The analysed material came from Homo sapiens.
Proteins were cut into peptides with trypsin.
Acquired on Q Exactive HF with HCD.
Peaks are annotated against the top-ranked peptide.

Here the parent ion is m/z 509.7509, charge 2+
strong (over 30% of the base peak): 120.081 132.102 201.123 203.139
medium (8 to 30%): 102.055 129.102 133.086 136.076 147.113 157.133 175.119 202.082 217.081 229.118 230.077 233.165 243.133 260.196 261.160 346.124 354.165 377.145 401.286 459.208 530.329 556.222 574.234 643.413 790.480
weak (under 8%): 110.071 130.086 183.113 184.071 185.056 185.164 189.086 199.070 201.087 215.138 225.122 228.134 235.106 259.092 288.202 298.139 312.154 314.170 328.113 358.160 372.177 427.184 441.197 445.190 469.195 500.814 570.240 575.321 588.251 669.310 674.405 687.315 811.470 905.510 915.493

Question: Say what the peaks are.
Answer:
mz,ion
132.102,y(1)
203.139,y(2)
229.118,b(2)
445.190,b(4)
574.234,b(5)
687.315,b(6)
314.170,y(3)-H2O
298.139,b(3)-H2O
427.184,b(4)-H2O
556.222,b(5)-H2O
669.310,b(6)-H2O
201.123,a(2)
328.113,int. SEE-H2O
346.124,int. SEE
354.165,int. EEL-H2O
372.177,int. EEL
459.208,int. LSEE
102.055,immonium E

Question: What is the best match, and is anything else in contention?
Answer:
- DLSEELEAL - 0.99

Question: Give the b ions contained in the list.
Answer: b2, b4, b5 and b6.

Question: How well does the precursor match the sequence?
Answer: Error +0.6 ppm vs. calculated m/z 509.7506.